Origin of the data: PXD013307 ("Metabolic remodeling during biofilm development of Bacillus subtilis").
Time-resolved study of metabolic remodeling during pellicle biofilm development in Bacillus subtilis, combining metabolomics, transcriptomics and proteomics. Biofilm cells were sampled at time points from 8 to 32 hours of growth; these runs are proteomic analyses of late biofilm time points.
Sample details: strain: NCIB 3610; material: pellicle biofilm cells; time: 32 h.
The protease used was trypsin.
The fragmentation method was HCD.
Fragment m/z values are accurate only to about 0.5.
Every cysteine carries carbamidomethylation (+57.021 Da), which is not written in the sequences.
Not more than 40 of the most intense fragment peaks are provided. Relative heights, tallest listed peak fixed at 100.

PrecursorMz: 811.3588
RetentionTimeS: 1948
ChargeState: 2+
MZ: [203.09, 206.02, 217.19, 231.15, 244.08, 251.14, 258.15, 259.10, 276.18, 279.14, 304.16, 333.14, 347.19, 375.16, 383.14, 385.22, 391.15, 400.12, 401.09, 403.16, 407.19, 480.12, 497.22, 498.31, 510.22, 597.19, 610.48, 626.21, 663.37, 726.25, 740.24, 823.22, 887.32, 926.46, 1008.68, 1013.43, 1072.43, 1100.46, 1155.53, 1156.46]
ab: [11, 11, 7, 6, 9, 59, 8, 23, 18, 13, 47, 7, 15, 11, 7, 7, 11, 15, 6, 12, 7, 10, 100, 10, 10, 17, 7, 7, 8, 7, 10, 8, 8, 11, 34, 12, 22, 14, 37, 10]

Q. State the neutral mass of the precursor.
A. 1620.703 Da = 2 × (m/z − 1.00728).

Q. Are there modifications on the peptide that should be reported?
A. The answer is no.

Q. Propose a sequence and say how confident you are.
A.
#1 MFQDSSLSESYAEK, 0.99

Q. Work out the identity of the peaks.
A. 251.14 is a(2) | 259.10 is y(2)-NH3 | 276.18 is y(2) | 597.19 is y(5) | 347.19 is y(3) | 1100.46 is y(10) | 279.14 is b(2) | 1013.43 is y(9) | 926.46 is y(8) | 510.22 is y(4) | 258.15 is y(2)-H2O | 663.37 is y(12)-H2O^2 | 726.25 is y(6) | 407.19 is b(3)